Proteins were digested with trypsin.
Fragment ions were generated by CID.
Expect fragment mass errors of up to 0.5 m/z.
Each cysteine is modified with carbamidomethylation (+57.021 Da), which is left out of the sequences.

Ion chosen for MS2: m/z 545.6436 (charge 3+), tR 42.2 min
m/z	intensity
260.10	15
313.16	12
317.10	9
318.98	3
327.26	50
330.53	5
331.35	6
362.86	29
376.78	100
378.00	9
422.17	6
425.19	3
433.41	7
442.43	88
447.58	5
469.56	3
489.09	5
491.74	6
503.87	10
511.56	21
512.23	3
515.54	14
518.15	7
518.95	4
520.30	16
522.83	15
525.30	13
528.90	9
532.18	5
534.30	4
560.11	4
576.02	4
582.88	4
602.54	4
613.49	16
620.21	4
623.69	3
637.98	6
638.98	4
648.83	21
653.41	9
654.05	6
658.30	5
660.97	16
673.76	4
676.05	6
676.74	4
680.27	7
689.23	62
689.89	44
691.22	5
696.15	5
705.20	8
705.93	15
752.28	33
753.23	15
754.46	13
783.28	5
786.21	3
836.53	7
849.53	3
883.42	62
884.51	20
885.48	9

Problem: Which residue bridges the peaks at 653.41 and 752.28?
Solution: Difference 98.87, in line with valine (V) (residue mass 99.07).

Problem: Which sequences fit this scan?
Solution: {"AGRHCAVPQLIATLK": "99%"}

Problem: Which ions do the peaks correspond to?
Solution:
m/z 260.10: y2
m/z 327.26: b6(2+)
m/z 376.78: b7(2+)
m/z 422.17: b4
m/z 425.19: b8(2+)
m/z 442.43: y8(2+)
m/z 491.74: y9(2+)
m/z 637.98: b12(2+)
m/z 653.41: b6
m/z 658.30: y6
m/z 676.05: y12(2+)
m/z 752.28: b7
m/z 753.23: b7 iso1
m/z 849.53: b8
m/z 883.42: y8
m/z 884.51: y8 iso1